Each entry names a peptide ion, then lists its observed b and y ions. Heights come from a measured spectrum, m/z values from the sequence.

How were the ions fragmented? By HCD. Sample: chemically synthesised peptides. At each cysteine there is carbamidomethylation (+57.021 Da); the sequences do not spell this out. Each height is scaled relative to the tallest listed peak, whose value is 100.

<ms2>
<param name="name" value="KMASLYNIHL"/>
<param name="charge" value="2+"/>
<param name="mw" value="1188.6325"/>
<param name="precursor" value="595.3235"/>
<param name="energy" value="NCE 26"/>
<productMz>132.102 260.143 269.161 331.180 382.245 418.212 496.288 529.776 531.296 659.351 694.359 772.435 808.402 859.467 921.486 930.504 1058.545 1061.545</productMz>
<y>3 14 66 10 8 4 10 83 12 26 10 13 13 33 70 100 4 70</y>
<ann>"y1" "b2" "y2" "b3" "y3" "b4" "y4" "b9++" "b5" "y5" "b6" "y6" "b7" "y7" "b8" "y8" "b9" "y9"</ann>
</ms2>

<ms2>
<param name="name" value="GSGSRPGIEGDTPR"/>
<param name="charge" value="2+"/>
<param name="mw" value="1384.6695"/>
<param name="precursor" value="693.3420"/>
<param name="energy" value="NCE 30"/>
<productMz>175.119 272.172 289.114 373.219 445.215 471.238 545.268 621.315 674.310 841.416 898.438 941.469 1013.465 1114.512</productMz>
<y>9 10 2 82 19 6 16 3 2 16 2 43 100 10</y>
<ann>"y1" "y2" "b4" "y3" "b5" "y9++" "y5" "y12++" "y6" "b9" "b10" "y9" "b11" "b12"</ann>
</ms2>

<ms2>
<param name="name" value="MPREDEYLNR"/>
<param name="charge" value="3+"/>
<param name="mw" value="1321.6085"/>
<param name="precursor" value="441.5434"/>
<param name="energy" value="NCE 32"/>
<productMz>175.119 201.627 283.158 289.162 315.139 379.661 402.246 514.244 547.765 565.309 596.291 629.271 694.352 758.314 809.379 921.377 938.421</productMz>
<y>10 1 1 12 1 1 20 1 4 12 100 6 6 8 1 2 3</y>
<ann>"y1" "y3++" "y4++" "y2" "b5++" "b6++" "y3" "b4" "y8++" "y4" "y9++" "b5" "y5" "b6" "y6" "b7" "y7"</ann>
</ms2>

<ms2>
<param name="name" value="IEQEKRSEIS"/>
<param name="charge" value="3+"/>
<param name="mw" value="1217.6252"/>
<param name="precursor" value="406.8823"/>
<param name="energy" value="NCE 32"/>
<productMz>106.050 219.134 243.134 348.177 360.206 392.719 424.727 435.209 436.235 488.757 500.757 553.278 557.299 591.310 719.405 848.447 871.463 976.506 1000.506</productMz>
<y>100 13 38 8 2 3 2 60 6 8 37 44 2 16 30 41 20 2 25</y>
<ann>"y1" "y2" "b2" "y3" "y6++" "b6++" "y7++" "y4" "b7++" "y8++" "b8++" "y9++" "b9++" "y5" "y6" "y7" "b7" "y8" "b8"</ann>
</ms2>

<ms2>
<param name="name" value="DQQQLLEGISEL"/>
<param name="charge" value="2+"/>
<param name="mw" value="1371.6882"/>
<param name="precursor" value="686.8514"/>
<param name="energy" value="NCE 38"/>
<productMz>132.102 244.093 261.145 348.177 372.151 500.210 613.294 726.378 912.442</productMz>
<y>87 100 7 31 72 84 86 19 13</y>
<ann>"y1" "b2" "y2" "y3" "b3" "b4" "b5" "b6" "b8"</ann>
</ms2>

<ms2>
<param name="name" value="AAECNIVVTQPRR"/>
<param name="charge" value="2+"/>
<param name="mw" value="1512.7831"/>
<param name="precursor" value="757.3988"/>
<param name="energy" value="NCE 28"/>
<productMz>143.081 175.119 428.273 541.825 546.198 621.840 657.379 659.282 686.362 756.448 855.516 857.419 1339.679</productMz>
<y>4 50 22 10 7 100 16 31 34 26 35 19 21</y>
<ann>"b2" "y1" "y3" "y9++" "b5" "y10++" "y5" "b6" "y11++" "y6" "y7" "b8" "b12"</ann>
</ms2>

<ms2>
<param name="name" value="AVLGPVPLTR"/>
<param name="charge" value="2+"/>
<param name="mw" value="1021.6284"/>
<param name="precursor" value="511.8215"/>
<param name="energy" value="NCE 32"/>
<productMz>171.113 175.119 276.167 284.197 293.190 341.218 341.716 370.227 389.251 426.769 438.271 486.303 537.340 585.372 682.425 739.446 852.530</productMz>
<y>51 4 1 7 1 6 28 6 2 4 1 77 1 5 63 100 52</y>
<ann>"b2" "y1" "y2" "b3" "y5++" "b4" "y6++" "y7++" "y3" "y8++" "b5" "y4" "b6" "y5" "y6" "y7" "y8"</ann>
</ms2>

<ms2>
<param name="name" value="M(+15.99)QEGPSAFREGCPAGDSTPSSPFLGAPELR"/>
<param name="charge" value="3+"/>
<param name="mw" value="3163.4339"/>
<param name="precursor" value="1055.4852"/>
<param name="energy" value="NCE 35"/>
<productMz>175.119 276.101 288.203 378.224 405.144 514.298 585.336 635.843 642.357 755.441 902.509 999.562 1086.594 1270.679 1380.656 1458.759 1630.807</productMz>
<y>30 29 28 7 23 25 14 8 43 26 18 60 24 100 12 17 10</y>
<ann>"y1" "b2" "y2" "y7++" "b3" "y4" "y5" "y12++" "y6" "y7" "y8" "y9" "y10" "y12" "y27++" "y14" "y16"</ann>
</ms2>

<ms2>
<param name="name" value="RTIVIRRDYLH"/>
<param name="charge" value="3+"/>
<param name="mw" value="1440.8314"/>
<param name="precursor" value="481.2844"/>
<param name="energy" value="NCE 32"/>
<productMz>156.077 269.161 432.224 448.301 505.815 587.346 592.849 643.372 643.888</productMz>
<y>100 6 12 6 7 8 6 9 20</y>
<ann>"y1" "y2" "y3" "b7++" "b8++" "b9++" "y9++" "y10++" "b10++"</ann>
</ms2>

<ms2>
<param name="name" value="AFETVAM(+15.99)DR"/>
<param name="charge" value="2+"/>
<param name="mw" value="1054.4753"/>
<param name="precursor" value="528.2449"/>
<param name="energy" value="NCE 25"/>
<productMz>175.119 219.113 290.146 304.147 348.155 419.192 437.181 449.203 492.726 508.218 548.271 607.287 708.334 837.377</productMz>
<y>6 76 8 3 20 9 12 14 8 85 2 43 88 100</y>
<ann>"y1" "b2" "y2" "y5++" "b3" "y7++" "y3" "b4" "y8++" "y4" "b5" "y5" "y6" "y7"</ann>
</ms2>